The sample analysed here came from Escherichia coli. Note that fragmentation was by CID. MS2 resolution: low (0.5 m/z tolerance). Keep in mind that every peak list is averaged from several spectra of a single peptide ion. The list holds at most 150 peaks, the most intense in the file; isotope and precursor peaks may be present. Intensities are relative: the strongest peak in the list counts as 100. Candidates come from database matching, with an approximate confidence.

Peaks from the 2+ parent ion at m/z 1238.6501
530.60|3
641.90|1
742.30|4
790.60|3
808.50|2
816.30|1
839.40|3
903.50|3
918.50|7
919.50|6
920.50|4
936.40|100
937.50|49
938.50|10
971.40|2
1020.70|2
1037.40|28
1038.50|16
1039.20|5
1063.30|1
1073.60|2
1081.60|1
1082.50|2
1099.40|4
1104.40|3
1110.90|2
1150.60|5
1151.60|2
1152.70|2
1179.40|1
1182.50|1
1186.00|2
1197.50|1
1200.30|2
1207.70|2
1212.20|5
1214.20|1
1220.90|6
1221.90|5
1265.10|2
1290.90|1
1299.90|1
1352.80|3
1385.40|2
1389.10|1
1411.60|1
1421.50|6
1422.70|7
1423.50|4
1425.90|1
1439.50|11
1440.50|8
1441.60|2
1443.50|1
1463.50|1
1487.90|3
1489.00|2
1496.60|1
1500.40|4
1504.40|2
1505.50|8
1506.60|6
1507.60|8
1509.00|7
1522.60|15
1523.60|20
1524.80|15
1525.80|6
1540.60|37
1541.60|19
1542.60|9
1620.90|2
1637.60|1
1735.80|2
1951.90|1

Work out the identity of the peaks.
742.30 (y7) | 936.40 (y9) | 937.50 (y9 iso1) | 1037.40 (y10) | 1038.50 (y10 iso1) | 1099.40 (b10) | 1150.60 (y11) | 1151.60 (y11 iso1) | 1421.50 (b13-18) | 1422.70 (b13-17) | 1423.50 (b13-17 iso1) | 1439.50 (b13) | 1440.50 (b13 iso1) | 1505.50 (y14) | 1506.60 (y14 iso1) | 1522.60 (b14-18) | 1523.60 (b14-17) | 1540.60 (b14) | 1541.60 (b14 iso1)

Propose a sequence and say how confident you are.
  NLGIELTDDQLNITPPPDVNGLK, very high, 99%

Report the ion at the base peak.
m/z 936.40 represents y9, namely the last 9 residues (PPPDVNGLK), charge 1+.

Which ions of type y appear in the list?
y7, y9, y10, y11 and y14.

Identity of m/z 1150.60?
For m/z 1150.60, the assignment is y11: the last 11 residues (ITPPPDVNGLK), charge 1+.

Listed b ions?
b10, b13 and b14.